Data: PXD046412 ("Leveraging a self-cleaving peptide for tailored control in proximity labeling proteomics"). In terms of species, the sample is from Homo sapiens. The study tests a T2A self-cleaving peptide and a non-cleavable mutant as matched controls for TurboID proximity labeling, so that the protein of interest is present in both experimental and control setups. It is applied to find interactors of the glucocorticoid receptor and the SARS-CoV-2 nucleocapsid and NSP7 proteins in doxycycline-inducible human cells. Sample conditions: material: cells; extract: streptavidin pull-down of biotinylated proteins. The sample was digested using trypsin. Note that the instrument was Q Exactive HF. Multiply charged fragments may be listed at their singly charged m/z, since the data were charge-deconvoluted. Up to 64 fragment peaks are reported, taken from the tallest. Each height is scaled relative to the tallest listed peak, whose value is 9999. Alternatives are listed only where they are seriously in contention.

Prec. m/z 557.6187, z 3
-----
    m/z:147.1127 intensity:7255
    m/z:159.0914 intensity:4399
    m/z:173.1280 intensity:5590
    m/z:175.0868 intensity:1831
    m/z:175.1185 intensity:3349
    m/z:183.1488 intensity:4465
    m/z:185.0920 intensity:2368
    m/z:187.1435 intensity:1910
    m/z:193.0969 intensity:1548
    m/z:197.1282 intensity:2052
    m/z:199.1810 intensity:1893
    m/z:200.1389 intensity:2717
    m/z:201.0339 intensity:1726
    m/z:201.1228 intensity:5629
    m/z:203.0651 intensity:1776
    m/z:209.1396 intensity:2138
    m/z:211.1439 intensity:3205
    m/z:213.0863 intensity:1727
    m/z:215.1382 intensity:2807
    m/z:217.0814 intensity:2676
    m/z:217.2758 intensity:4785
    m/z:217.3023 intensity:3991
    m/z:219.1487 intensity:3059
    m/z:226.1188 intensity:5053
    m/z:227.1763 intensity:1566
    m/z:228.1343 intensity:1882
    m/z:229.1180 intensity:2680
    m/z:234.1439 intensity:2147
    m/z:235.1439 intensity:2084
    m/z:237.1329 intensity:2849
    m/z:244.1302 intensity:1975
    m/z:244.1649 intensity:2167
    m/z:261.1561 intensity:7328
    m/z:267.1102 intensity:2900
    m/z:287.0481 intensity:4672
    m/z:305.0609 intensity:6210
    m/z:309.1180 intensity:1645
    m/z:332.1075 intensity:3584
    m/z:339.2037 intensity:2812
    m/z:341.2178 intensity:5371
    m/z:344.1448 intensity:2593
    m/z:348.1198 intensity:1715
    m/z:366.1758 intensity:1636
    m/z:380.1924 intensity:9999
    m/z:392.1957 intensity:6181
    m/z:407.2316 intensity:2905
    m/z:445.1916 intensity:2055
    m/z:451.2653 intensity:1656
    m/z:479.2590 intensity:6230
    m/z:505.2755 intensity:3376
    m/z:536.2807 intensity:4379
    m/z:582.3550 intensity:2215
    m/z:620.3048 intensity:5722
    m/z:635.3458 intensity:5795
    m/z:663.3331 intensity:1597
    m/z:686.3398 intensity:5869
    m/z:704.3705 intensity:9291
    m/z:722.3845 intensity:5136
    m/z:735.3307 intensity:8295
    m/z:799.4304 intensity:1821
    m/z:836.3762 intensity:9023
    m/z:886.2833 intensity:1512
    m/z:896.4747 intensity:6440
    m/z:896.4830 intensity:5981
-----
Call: LEHVGVSLTDDLMNK
Certainty: 0.99
PTMs: none | Mass error: -0.1 ppm | Share of listed intensity explained: 43% | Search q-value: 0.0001 | Protein match: FAST kinase domain-containing protein 5, mitochondrial (FASTKD5, Q7L8L6) | Neutral mass: 1669.834 Da
Assigned peaks: 147.1127: y1; 215.1382: a2; 244.1302: y2-NH3; 261.1561: y2; 332.1075: internal TDD; 344.1448: internal DDL; 366.1758: internal EHV; 380.1924: b3; 392.1957: y3; 445.1916: internal LTDD; 451.2653: a4; 479.2590: b4; 505.2755: y4; 536.2807: b5; 620.3048: y5; 635.3458: b6; 704.3705: b7-H2O; 722.3845: b7; 735.3307: y6; 836.3762: y7